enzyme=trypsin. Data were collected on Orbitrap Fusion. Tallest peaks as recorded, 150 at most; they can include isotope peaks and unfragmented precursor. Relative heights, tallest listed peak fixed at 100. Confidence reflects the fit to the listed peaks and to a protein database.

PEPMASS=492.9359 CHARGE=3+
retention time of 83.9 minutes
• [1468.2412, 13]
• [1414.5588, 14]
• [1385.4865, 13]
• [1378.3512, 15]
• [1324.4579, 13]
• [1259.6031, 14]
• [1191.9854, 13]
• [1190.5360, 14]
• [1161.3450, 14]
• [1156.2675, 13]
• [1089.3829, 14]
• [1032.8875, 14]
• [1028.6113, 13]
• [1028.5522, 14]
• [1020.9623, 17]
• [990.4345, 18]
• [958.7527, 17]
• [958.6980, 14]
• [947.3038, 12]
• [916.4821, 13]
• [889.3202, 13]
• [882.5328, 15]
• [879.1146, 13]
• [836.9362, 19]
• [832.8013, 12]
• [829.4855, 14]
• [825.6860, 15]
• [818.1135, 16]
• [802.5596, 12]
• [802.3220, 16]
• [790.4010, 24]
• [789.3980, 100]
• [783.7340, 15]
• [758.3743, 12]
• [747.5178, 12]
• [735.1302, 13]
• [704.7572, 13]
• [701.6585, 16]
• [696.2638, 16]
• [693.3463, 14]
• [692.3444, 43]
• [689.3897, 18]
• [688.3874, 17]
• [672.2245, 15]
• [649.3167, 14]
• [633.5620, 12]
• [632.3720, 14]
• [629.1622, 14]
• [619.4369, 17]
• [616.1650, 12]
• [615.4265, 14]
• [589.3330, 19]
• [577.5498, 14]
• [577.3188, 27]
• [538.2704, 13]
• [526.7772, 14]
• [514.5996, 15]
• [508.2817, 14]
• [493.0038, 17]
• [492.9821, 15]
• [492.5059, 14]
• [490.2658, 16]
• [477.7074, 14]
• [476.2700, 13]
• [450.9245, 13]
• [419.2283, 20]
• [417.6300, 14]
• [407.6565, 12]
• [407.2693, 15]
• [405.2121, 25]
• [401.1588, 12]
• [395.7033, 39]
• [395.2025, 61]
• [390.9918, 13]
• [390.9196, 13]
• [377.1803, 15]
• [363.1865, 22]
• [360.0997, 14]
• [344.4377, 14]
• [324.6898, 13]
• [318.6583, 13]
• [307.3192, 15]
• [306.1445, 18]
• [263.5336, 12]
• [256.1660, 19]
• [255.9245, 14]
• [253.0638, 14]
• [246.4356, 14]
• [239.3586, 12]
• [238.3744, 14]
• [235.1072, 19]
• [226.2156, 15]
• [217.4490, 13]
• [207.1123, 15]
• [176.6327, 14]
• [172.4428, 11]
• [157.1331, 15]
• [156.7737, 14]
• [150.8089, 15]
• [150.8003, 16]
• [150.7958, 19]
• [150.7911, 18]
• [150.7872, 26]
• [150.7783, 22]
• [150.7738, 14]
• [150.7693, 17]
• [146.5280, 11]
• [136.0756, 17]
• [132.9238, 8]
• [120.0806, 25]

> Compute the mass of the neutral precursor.
1475.786 Da, from (m/z − 1.00728) × 3.

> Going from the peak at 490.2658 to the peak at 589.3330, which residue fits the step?
The match is valine (V): gap 99.0672, residue mass 99.0684.

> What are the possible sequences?
ALAYAVVPDTITDK
Reliability: secure, 99%

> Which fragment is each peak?
imm(Y) at 136.0756 | a2 at 157.1331 | b3 at 256.1660 | internal AYA at 306.1445 | y3 at 363.1865 | y7^2 at 395.2025 | y7^2 M+1 at 395.7033 | internal AYAV at 405.2121 | b4 at 419.2283 | y4 at 476.2700 | b5 at 490.2658 | y5 at 577.3188 | b6 at 589.3330 | y6 at 692.3444 | y6 M+1 at 693.3463 | y7 at 789.3980 | y7 M+1 at 790.4010

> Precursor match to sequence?
Against the calculated m/z of 492.9363, the error is -0.9 ppm.

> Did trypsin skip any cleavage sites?
Count: 0.

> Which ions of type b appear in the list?
b3, b4, b5 and b6.

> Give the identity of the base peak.
Peak at m/z 789.3980, assigned y7: the last 7 residues (PDTITDK), charge 1+.